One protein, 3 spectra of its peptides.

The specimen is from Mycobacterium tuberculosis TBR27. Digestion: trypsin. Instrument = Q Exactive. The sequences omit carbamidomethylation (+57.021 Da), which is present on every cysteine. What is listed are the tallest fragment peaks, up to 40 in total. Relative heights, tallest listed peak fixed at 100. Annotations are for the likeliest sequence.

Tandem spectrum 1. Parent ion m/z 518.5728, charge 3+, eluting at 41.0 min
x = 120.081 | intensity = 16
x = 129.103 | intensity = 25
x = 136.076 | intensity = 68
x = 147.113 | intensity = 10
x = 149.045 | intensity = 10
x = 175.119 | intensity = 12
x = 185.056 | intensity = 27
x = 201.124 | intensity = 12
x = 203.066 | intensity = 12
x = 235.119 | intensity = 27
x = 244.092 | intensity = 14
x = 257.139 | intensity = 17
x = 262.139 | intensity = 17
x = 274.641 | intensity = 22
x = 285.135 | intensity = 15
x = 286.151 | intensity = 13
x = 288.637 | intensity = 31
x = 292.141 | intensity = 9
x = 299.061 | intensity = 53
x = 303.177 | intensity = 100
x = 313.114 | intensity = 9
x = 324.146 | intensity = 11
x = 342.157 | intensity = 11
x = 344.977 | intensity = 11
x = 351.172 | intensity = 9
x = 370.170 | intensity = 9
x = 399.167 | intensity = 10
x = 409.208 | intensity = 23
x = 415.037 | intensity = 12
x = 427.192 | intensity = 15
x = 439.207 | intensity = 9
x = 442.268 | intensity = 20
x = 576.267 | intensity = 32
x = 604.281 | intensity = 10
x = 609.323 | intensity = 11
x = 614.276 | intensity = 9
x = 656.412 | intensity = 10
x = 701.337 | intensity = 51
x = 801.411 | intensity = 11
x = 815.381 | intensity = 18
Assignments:
ion	m/z
y1 +R	175.119
y2 +Q	303.177
y4 +WD	604.281
y5 +P	701.337
y5(2+)	351.172
y6 +N	815.381
b2 +HF	285.135
b3 +G	342.157
b4 +P	439.207
b5 +H	576.267
b5(2+)	288.637
b6(2+) +Y	370.170
b7(2+) +N	427.192
y2-NH3	286.151
b3-H2O	324.146
a2	257.139
internal PH	235.119
internal DQ	244.092
internal GPH	292.141
internal PWD	399.167
imm. F	120.081
imm. Y	136.076
Best match: HFGPHYNPWDQR, probability 99%

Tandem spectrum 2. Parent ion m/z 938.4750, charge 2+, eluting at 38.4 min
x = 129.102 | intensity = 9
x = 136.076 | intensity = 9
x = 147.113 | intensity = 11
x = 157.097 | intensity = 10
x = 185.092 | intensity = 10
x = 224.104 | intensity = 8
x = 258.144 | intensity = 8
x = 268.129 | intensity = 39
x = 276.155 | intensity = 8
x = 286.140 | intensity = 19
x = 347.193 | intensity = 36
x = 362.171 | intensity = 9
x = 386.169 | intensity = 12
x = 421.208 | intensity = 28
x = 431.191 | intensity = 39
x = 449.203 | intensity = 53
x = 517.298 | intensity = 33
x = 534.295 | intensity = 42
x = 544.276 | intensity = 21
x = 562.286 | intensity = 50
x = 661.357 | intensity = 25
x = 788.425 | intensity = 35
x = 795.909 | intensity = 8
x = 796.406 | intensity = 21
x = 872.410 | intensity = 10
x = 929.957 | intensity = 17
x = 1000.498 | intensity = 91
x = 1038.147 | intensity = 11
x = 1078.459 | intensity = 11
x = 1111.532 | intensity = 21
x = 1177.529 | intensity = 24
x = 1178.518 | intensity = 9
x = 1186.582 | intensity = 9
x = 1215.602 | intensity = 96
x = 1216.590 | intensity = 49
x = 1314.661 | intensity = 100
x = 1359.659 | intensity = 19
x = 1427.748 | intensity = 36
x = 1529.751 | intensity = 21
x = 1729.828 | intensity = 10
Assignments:
ion	m/z
y1 +K	147.113
y2 +E	276.155
y3 +A	347.193
y5 +GI	517.298
y7 +RD	788.425
y9 +PD	1000.498
y11 +SQ	1215.602
y12 +V	1314.661
y13 +I	1427.748
y14(2+) +Y	795.909
b2 +SP	185.092
b3 +T	286.140
b4 +Y	449.203
b5 +I	562.286
b6 +V	661.357
b12	1359.659
b14 +GI	1529.751
b16 +AE	1729.828
y1-H2O	129.102
y10-NH3	1111.532
b3-H2O	268.129
b4-H2O	431.191
b5-H2O	544.276
a2	157.097
a3	258.144
a4	421.208
a5	534.295
parent-NH3(2+)	929.957
internal PTY	362.171
imm. Y	136.076
y11 M+1	1216.590
Best match: SPTYIVSQPDRDGIAEK, probability 99%

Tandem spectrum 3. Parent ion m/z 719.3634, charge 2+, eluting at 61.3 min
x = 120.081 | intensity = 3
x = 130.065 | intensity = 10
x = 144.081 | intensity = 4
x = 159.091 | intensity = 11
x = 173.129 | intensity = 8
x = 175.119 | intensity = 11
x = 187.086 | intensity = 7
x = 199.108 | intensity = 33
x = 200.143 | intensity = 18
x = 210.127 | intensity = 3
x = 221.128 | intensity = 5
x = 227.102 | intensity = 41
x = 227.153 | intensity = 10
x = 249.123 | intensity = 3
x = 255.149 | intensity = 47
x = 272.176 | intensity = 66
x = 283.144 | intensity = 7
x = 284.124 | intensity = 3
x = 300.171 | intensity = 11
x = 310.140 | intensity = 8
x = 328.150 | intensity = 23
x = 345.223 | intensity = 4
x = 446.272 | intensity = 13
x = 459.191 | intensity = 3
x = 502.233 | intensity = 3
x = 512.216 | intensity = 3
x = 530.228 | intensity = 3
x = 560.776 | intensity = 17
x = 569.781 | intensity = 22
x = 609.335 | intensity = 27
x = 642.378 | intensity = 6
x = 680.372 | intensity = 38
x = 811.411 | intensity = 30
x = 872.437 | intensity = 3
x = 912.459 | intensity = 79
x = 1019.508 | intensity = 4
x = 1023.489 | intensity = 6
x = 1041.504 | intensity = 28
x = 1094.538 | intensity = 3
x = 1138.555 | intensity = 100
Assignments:
ion	m/z
y1 +R	175.119
y3 +AV	345.223
y4 +T	446.272
y5 +Y	609.335
y6 +A	680.372
y7 +M	811.411
y8 +T	912.459
y9 +E	1041.504
y10 +P	1138.555
y10(2+)	569.781
b2 +WL	300.171
y9-H2O	1023.489
y10-H2O(2+)	560.776
a2	272.176
internal PE-CO	199.108
internal PE	227.102
internal PET-H2O	310.140
internal PET	328.150
internal PETM	459.191
internal PETMA	530.228
imm. W	159.091
Best match: WLPETMAYTAVR, probability 99%

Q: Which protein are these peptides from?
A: FAD-containing monooxygenase EthA (ethA, P9WNF9).

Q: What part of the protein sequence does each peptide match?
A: SPTYIVSQPDRDGIAEK (208-224), WLPETMAYTAVR (228-239), HFGPHYNPWDQR (281-292).

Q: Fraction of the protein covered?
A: 41 of its 489 residues (8%).